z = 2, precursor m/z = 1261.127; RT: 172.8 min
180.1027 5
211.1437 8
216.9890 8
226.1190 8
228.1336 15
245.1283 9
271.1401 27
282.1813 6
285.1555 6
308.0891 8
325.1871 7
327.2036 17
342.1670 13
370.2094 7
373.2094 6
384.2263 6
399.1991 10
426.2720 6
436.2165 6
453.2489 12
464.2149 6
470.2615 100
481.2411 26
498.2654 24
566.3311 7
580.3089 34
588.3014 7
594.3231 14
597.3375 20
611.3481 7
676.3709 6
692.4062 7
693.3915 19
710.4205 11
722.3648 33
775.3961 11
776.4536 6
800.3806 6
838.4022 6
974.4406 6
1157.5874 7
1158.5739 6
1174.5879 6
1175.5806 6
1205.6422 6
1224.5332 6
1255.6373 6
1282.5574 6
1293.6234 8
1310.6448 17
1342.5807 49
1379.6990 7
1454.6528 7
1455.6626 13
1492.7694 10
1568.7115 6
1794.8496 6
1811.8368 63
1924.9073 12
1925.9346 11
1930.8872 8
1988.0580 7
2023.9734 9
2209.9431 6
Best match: GNVQVVIPFITESYSSSQDPPEK [98%]
Modifications: none; Chemical formula: C112H173N27O39; Calculated monoisotopic mass: 2520.2384 Da; Backbone bonds with an ion: 11 of 22; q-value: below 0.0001; Organism: Danio rerio; Order taken from the database: G1-N2, P8-E12, S13-Y14, S17-D19, P21-K23
Peaks accounted for: 470.2615 = y4+, 1811.8368 = y16+, 580.3089 = b6-NH3+, 271.1401 = b3+, 481.2411 = b5-NH3+, 498.2654 = b5+, 597.3375 = b6+, 693.3915 = b7-NH3+, 327.2036 = internal VQV, 228.1336 = internal VQ, 1924.9073 = y17+, 710.4205 = b7+, 399.1991 = b4+, 2023.9734 = y18+, 245.1283 = internal PF, 211.1437 = internal IP, 588.3014 = internal PFITE, 692.4062 = b7-H2O+, 800.3806 = y7+, 1175.5806 = y21++, 373.2094 = y3+, 1224.5332 = y11+, 426.2720 = internal VQVV, 974.4406 = y9+

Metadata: Sample origin: Danio rerio. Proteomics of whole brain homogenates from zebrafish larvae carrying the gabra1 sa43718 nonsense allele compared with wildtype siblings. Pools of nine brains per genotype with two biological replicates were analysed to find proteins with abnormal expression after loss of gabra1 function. Conditions of this sample: material: whole brain homogenate. Proteins were cut into peptides with trypsin. Tandem mass spectra were obtained on Q Exactive.